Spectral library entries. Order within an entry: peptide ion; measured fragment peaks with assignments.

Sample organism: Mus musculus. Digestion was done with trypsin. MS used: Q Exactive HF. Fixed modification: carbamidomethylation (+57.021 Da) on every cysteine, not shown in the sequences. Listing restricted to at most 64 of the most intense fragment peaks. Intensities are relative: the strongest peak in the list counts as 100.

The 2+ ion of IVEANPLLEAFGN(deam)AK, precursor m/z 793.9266
101.071 6
102.055 7 immonium E
110.071 7
120.081 26 immonium F
129.102 18 y(1)-H2O+
136.076 25
147.112 7 y(1)+
159.076 5 int(N(deam)A-CO)
171.113 15
173.091 5
175.086 6
175.119 12
181.097 7
183.076 13
183.113 13
183.150 15 int(PL-CO)
185.165 100 a(2)+
187.071 14 int(N(deam)A)
201.123 14 y(2)-NH3+
211.143 5 int(PL)
213.159 76 b(2)+
215.139 21 int(LE-CO)
218.150 27 y(2)+
229.118 20 int(VE)
230.114 5
243.134 7 int(LE)
252.134 7
258.107 7
265.155 5
270.144 5
276.167 13
297.119 18 int(EAN-H2O)
300.153 6 int(VEA)
315.130 28 int(EAN)
324.229 5 int(PLL)
333.176 5 y(3)+
342.202 31 b(3)+
382.209 6
390.198 20 y(4)+
413.237 7 b(4)+
414.199 13 int(VEAN)
428.211 5
524.307 6 int(PLLEA)
527.282 5 b(5)+
530.786 14 y(10)++
537.265 22 y(5)+
608.301 17 y(6)+
638.348 12
662.309 7
671.375 5 int(PLLEAF)
673.327 12
737.350 30 y(7)+
775.387 7
843.425 26
850.425 20 y(8)+
929.432 16
1060.569 79 y(10)+
1076.487 17
1147.531 12
1174.588 17 y(11)+
1245.628 16 y(12)+
1248.580 11
1345.626 11
1374.671 17 y(13)+
Confidence: 0.99

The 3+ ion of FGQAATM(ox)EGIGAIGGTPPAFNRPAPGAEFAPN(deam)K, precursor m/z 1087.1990
101.071 10 immonium Q
120.081 25 immonium F
147.112 10 y(1)+
165.819 7
288.605 7
333.156 46 b(3)+
359.170 9
359.192 83 y(3)+
404.192 13 b(4)+
430.231 21 y(4)+
577.297 7 y(5)+
746.815 9
778.313 8
778.814 9
810.309 37
891.453 93 y(17)++
931.450 12 y(9)+
970.479 9 y(19)++
998.999 58 y(20)++
1028.646 10
1032.497 8
1038.474 41
1055.539 12 y(21)++
1056.033 32
1081.861 21
1099.542 9 y(11)+
1119.570 100 y(23)++
1204.617 33 y(25)++
1269.136 23 y(26)++
1343.154 8
1343.658 23
1362.183 14
1387.667 9
1393.178 9 y(28)++
1393.674 36
1429.707 9
1464.719 12
1781.872 12 y(17)+
Confidence: 0.98